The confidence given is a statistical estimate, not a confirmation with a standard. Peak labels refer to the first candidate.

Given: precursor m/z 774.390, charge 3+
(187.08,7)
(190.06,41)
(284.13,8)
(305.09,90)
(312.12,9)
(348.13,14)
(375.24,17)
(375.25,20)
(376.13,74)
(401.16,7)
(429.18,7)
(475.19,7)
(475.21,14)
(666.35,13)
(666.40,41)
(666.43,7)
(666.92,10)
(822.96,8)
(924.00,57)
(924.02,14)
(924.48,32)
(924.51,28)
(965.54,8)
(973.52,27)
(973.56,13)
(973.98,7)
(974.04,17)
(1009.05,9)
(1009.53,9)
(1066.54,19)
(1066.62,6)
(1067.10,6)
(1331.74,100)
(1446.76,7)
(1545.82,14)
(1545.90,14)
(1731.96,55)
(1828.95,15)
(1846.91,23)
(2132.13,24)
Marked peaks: y3 +SIR (375.24), y8 (965.54), y11 +PLR (1331.74), y11(2+) (666.40), y12 +D (1446.76), y13 +V (1545.82), y14(2+) +V (822.96), y15 +S (1731.96), y16 +D (1846.91), y16(2+) (924.00), y17(2+) +V (973.52), y18(2+) +A (1009.05), y19 +D (2132.13), y19(2+) (1066.54), b1 +(ac)-M(ox) (190.06), b2 +D (305.09), b3 +A (376.13), b4 +V (475.19), b17(2+) (973.98), y16-18 (1828.95), b3-64 (312.12), a3 (348.13), int DAVD (401.16), y16(2+)+i (924.48), y16(2+)+i (924.51), y17(2+)+i (974.04), y18(2+)+i (1009.53)
Rank 1: (ac)-M(ox)DAVDSVVDPLREFAKDSIR
Estimated probability: 0.99
Bonds covered: 11 of 19
Neutral mass: 2320.148 Da
Residues the ladder does not order: P10-R12, E13-D17, S18-R20

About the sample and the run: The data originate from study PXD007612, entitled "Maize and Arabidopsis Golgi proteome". Species listed for the study: Arabidopsis thaliana and Zea mays. The study compares the proteomes of ER and Golgi membranes isolated by flotation centrifugation from etiolated maize coleoptiles and young Arabidopsis leaves, focusing on cell wall synthesis enzymes. Maize Golgi membranes were further separated by free-flow electrophoresis into fractions to examine how the proteins are distributed across them. Peptides were produced with trypsin as the protease. Acquired on TripleTOF 5600.